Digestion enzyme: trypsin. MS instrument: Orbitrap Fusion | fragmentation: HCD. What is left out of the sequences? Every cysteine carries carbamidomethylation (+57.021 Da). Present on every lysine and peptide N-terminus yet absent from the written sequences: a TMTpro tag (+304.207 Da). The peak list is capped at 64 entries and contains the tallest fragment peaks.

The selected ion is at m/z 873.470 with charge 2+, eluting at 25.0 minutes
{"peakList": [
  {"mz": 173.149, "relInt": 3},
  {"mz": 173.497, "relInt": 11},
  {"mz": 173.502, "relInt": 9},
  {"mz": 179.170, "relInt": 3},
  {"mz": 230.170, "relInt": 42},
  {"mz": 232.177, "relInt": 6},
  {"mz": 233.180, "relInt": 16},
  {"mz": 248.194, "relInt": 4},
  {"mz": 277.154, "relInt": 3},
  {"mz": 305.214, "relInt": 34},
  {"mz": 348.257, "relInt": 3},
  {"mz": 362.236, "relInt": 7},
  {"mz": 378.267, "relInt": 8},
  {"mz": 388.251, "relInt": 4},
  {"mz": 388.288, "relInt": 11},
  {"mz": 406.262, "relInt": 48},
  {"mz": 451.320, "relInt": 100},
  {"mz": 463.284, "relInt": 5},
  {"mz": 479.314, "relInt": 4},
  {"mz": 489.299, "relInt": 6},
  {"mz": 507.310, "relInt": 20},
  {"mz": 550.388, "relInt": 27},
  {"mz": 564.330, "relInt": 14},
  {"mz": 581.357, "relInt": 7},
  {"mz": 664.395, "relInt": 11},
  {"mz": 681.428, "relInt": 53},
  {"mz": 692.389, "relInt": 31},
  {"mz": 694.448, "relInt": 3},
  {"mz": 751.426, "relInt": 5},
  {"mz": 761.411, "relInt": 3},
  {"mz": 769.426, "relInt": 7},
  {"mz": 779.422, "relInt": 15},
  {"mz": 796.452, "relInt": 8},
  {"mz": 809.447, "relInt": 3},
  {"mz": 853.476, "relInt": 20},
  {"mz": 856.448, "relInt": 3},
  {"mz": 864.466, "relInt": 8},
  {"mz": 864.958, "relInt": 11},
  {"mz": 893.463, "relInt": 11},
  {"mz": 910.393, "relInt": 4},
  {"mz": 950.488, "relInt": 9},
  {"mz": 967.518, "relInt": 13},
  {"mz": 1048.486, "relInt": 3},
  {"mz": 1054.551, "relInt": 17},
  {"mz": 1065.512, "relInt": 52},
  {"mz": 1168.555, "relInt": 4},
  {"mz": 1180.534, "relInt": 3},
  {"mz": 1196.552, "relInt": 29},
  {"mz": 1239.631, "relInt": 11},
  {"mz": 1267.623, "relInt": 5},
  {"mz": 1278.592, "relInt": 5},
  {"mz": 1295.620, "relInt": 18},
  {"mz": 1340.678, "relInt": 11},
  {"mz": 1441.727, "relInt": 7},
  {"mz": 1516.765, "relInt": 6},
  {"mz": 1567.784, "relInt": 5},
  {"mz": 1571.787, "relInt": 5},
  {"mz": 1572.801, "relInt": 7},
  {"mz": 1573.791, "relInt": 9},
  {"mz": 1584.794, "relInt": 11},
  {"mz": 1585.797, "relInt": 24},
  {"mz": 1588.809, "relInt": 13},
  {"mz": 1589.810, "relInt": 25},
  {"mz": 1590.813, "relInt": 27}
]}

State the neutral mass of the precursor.
1744.925 Da = 2 × (m/z − 1.00728).

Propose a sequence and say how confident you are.
TTGQSNGDMVK
Confidence in the match: 0.99

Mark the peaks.
y1 = 451.320; y3 = 681.428; b8 = 1065.512; b1 = 406.262; whole tag = 305.214; b4 = 692.389; b9 = 1196.552; y2 = 550.388; b2 = 507.310; y5 = 853.476; b10 = 1295.620; y7 = 1054.551; b5 = 779.422; b3 = 564.330; y6 = 967.518; prec-NH3++ = 864.958; y3-NH3 = 664.395; b6 = 893.463; y9 = 1239.631; y10 = 1340.678; b7 = 950.488; y4 = 796.452; prec-H2O++ = 864.466; a1 = 378.267; b2-H2O = 489.299; a10 = 1267.623; a5 = 751.426; b10-NH3 = 1278.592; a9 = 1168.555; a2 = 479.314; b5-H2O = 761.411; b8-NH3 = 1048.486

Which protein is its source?
Microtubule-associated protein 7 (Map7, A0ABK0L9L9), residues 618 to 628 (other genes whose proteins hold it: 1).

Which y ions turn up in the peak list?
y1, y2, y3, y4, y5, y6, y7, y9 and y10.

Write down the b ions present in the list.
b1, b2, b3, b4, b5, b6, b7, b8, b9 and b10.

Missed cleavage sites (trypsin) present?
Zero.